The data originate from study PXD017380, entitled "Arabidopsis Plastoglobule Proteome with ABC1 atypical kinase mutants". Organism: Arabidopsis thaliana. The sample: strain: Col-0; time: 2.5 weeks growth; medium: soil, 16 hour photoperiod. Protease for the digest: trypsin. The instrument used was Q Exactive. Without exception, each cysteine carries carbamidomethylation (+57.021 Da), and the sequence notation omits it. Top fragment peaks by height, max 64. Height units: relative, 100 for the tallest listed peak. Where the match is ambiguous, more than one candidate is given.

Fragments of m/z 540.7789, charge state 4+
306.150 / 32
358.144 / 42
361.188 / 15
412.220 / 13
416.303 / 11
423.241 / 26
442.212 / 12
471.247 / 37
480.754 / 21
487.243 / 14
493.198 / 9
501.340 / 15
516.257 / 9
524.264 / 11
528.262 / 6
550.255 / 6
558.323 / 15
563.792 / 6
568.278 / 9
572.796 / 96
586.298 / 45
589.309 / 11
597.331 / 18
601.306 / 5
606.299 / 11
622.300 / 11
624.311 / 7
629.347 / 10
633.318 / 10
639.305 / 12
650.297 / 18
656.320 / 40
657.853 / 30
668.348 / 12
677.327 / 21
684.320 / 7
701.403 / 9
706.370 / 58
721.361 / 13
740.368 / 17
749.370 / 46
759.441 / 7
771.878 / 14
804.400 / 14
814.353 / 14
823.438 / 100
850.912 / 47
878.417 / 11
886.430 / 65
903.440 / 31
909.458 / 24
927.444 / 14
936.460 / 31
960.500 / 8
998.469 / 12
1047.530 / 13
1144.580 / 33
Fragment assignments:
306.150 → b3-H2O+
412.220 → y7++
423.241 → b4+
471.247 → y13+++
480.754 → y8++
524.264 → y9++
563.792 → y10-H2O++
568.278 → b5-H2O+
572.796 → y10++
586.298 → b5+
589.309 → int PGLPSH
597.331 → y5+
657.853 → y12++
677.327 → int PEHELA
706.370 → y13++
749.370 → b6+
823.438 → y7+
850.912 → b15++
903.440 → b8+
960.500 → y8+
1047.530 → y9+
1144.580 → y10+
Rank 1: VSHVYYPGLPSHPEHELAK (0.99)
Modified residues: none
Molecular formula: C100H146N26O28
Share of listed intensity explained: 57%